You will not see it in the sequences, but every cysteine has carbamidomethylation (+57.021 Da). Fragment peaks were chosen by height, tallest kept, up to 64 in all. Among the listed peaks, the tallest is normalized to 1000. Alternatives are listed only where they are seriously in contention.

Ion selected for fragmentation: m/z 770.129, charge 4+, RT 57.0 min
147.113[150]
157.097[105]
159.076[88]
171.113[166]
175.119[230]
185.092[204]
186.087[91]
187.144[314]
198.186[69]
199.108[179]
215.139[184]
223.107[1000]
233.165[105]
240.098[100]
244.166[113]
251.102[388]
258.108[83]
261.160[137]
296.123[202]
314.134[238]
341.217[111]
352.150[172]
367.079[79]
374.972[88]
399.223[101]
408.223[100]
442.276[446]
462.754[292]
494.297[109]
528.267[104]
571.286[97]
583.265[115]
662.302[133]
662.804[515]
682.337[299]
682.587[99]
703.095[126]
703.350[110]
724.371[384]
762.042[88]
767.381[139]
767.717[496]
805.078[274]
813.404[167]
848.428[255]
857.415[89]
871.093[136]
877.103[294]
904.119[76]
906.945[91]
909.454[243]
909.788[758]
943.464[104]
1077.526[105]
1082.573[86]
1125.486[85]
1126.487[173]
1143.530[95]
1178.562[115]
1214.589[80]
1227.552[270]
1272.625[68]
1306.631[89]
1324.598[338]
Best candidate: SYTPSELEGNAVVSYSRPTDRNPDGIPR, 90%
Chemical formula: C131H205N39O47; Theoretical neutral mass: 3076.4850 Da; Cleavages seen: 9 of 27; Protein: Protein PTHB1 (BBS9, Q3SYG4); Position in protein: 494-521; Species: Homo sapiens; Observed mass: 3076.487 Da
What each peak is:
* 175.119 = y1
* 442.276 = y4
* 462.754 = y8++
* 724.371 = y20+++
* 767.381 = y21+++
* 805.078 = y22+++
* 877.103 = y24+++
* 909.454 = y25+++
* 251.102 = b2
* 352.150 = b3
* 813.404 = y14-H2O++
* 857.415 = y15-NH3++
* 906.945 = y16-NH3++
* 1306.631 = y24-NH3++
* 223.107 = a2
* 296.123 = internal PSE-H2O
* 314.134 = internal PSE
* 909.788 = y25+++ 13C

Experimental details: Material from Homo sapiens was analysed. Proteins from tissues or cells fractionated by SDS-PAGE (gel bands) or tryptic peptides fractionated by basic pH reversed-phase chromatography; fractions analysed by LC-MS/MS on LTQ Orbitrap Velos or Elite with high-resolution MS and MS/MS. Experimental condition: clinical group: histologically normal; time: adult; material: testis; extract: basic reversed-phase peptide fractionation; method: basic reversed-phase fractionation, LTQ Orbitrap Elite; fraction: 05. Protein digestion was performed with trypsin. Fragmentation by HCD.